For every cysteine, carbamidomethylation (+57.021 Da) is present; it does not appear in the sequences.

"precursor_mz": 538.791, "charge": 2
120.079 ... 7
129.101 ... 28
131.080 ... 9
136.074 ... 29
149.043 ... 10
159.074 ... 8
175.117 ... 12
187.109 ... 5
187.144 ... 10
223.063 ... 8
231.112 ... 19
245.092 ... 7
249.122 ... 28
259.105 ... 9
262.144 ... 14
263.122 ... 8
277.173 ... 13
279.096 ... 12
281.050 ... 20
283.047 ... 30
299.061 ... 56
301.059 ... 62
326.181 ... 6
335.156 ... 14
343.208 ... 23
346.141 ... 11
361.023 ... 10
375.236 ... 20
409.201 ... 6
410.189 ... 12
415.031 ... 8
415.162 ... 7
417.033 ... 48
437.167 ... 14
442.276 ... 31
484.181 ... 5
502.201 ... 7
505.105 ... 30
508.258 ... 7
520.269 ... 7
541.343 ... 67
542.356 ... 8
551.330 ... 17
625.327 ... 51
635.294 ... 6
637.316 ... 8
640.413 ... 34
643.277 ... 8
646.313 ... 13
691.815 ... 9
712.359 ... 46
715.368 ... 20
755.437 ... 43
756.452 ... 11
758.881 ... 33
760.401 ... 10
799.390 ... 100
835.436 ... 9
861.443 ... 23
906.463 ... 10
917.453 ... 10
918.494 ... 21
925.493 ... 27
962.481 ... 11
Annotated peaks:
y5+: 541.34
y7+: 755.44
y6+: 640.41
y4+: 442.28
immonium Y: 136.07
y3+: 343.21
y8+: 918.49
b4+: 437.17
y1+: 175.12
a2+: 131.08
b2+: 159.07
b6+: 635.29
y3-NH3+: 326.18
Proposed peptides:
1) SAYDVVVPAR [confident, 99%]
PTMs: none | Elemental formula: C48H77N13O15 | Calculated mass: 1075.5662 Da | Share of listed intensity explained: 24% | Bond coverage: 7 of 9 | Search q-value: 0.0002 | Protein's organism: Drosophila melanogaster | Neutral mass: 1075.567 Da | Residues whose order the peaks leave open: S1-A2, P8-A9

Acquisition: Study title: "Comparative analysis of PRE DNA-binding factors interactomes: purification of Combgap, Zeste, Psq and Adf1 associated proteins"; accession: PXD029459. The sample derives from Drosophila melanogaster. Recorded for this sample: strain: S2 cells; material: nuclear extract; extract: immunoprecipitation eluate. The digestion used trypsin. MS/MS acquired on Orbitrap Fusion Lumos.